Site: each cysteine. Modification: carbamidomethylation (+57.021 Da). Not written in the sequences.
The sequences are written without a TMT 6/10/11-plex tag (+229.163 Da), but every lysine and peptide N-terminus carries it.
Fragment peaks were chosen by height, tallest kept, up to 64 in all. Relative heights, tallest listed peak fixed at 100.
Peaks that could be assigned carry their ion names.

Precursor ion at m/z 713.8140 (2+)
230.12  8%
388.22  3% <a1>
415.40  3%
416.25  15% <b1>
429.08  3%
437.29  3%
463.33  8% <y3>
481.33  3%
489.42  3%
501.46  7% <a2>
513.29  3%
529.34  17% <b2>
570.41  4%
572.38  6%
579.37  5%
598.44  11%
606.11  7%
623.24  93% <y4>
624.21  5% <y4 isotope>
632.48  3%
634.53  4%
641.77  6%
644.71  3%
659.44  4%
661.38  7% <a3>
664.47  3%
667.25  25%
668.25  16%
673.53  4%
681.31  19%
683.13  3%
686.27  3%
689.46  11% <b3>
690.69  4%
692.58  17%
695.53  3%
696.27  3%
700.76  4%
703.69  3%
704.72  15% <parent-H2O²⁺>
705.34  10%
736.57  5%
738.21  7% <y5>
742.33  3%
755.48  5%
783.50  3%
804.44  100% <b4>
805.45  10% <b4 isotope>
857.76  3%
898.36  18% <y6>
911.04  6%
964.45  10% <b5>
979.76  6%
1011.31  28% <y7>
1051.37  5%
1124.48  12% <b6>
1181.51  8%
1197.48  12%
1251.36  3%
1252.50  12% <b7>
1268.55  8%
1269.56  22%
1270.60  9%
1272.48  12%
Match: WICDCCQR
Posterior probability: 99%
Runners-up: none
Precursor error: -1.4 ppm | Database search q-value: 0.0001 | Protein: PHD finger protein 10 (PHF10, Q8WUB8) | Taxon: Homo sapiens | Observed mass: 1425.613 Da | Residues the ladder does not order: none

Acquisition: The sample was taken from Homo sapiens. Sample details: fraction: 5. Proteins were digested with trypsin. Recorded with CID fragmentation (instrument: Orbitrap Fusion Lumos). Fragments were measured at unit resolution, so match them within 0.5 m/z.